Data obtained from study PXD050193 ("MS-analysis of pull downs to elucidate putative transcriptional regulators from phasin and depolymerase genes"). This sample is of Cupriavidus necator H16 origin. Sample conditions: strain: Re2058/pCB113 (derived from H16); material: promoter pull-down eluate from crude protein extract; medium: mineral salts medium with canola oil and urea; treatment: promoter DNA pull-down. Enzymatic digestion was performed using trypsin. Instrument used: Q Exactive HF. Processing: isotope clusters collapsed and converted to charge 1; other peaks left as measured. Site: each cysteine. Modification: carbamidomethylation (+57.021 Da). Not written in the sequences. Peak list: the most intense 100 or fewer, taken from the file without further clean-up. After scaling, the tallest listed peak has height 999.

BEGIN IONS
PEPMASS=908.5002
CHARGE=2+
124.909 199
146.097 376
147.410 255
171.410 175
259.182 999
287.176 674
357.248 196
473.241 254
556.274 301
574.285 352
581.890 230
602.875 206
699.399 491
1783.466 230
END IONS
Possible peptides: {"(+26.02)-LFADTMVITVPASSPIK": "40%", "something unlisted": "60%"}
Fragment matches: 259.182 a2, 287.176 b2, 699.399 y7, 574.285 b5, 556.274 b5-H2O, 473.241 b4, 357.248 y3